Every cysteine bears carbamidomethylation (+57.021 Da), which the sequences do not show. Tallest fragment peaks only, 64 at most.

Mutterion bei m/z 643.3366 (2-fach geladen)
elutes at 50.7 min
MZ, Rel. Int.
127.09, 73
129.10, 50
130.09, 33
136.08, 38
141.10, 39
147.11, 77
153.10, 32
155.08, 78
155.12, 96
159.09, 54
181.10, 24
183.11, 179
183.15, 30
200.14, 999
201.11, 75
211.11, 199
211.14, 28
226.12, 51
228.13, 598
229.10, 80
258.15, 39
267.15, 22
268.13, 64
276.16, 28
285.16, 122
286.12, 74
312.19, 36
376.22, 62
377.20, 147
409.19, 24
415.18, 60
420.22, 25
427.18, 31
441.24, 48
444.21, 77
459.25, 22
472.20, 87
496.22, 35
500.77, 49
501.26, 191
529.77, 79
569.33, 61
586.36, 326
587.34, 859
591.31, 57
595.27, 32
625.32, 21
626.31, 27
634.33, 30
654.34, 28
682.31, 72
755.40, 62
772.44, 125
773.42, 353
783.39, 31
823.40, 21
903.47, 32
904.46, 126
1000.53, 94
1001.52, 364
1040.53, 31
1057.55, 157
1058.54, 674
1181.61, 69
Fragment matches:
y_1 +K	147.11
y_2 +Q(+0.98)	276.16
y_3 +T	377.20
y_5 +PI	587.34
y_6 +W	773.42
y_7 +M	904.46
y_8 +P	1001.52
y_8²⁺	501.26
y_9 +G	1058.54
y_9²⁺	529.77
b_2 +NL	228.13
b_3 +G	285.16
y_1-H2O	129.10
y_1-NH3	130.09
y_5-H2O	569.33
y_9-H2O	1040.53
b_2-NH3	211.11
b_3-H2O	267.15
b_3-NH3	268.13
b_5-NH3	496.22
a_2	200.14
prec-H2O²⁺	634.33
int GP-CO	127.09
int GP	155.08
int PI-CO	183.15
int PM-CO	201.11
int PI	211.14
int PM	229.10
int GPM	286.12
int PIT	312.19
int PMW	415.18
int PITQ(+0.98)	441.24
int GPMW	472.20
int PMWPI	625.32
Imm-W	159.09
Candidate: NLGPMWPITQ(+0.98)K
P(correct): 99%
Alternative assignments: nothing close
Modified residues: deamidation on Q10
Formula: C59H92N14O16S
Matched intensity: 75%
Bonds covered: 8 of 10
Protein: Carbohydrate sulfotransferase 15 (CHST15, Q7LFX5)
Position in protein: 524-534
Taxon: Homo sapiens
Order not fixed by the main ion series: N1-L2, P7-I8

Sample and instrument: The biological source of the sample is Homo sapiens. Proteins were subjected to digestion with trypsin. For these spectra the fragmentation method was HCD.